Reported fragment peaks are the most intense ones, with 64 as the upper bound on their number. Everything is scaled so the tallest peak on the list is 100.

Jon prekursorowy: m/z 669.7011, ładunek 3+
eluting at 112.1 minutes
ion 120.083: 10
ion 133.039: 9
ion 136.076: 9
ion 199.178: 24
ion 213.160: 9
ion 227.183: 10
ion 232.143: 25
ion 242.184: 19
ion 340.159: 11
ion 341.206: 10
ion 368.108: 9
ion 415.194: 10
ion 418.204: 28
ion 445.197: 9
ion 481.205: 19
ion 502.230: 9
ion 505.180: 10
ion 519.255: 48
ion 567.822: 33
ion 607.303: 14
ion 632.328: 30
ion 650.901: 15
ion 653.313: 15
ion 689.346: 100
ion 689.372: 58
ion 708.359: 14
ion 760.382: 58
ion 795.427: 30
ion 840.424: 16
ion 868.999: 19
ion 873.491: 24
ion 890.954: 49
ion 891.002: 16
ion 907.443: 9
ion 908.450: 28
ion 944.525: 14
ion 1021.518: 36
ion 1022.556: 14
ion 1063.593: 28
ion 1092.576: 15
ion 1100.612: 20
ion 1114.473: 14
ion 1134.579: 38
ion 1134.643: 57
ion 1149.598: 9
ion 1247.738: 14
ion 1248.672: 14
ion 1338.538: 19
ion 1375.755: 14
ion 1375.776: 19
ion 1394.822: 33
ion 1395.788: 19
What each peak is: 232.143 is y2 +GR | 418.204 is y4 +AD | 519.255 is y5 +T | 632.328 is y6 +L | 689.346 is y7 +G | 760.382 is y8 +A | 873.491 is y9 +I | 944.525 is y10 +A | 1100.612 is y12 +GV | 840.424 is y17(2+) | 890.954 is y18(2+) +T | 1063.593 is b10 | 567.822 is b11(2+) +A | 1375.755 is b14 +IAG | 502.230 is y5-NH3 | 199.178 is a2 | 445.197 is int. TIDD | 481.205 is int. IDDH
Possible sequences:
1. IITIDDHVGVAIAGLTADGR (confidence 0.99)
Modified residues: none | Chemical formula: C87H147N25O29 | Calculated mass: 2006.0797 Da | Precursor mass error: +0.9 ppm | Matched intensity: 46% | Backbone bonds with an ion: 11 of 19 | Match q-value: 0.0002 | Source protein: Proteasome subunit alpha type (D915_010932, A0A2H1BSH8) | Measured neutral mass: 2006.081 Da | Stretches of unproven order: I4-V8, G9-V10, A17-D18, G19-R20

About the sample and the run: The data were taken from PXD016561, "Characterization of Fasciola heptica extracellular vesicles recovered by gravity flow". This sample is of Fasciola hepatica origin. Sample conditions: material: extracellular vesicles from excretory-secretory products; time: adult stage, 5 h culture; extract: gravity flow dialysis isolation. Enzyme used for proteolysis: trypsin.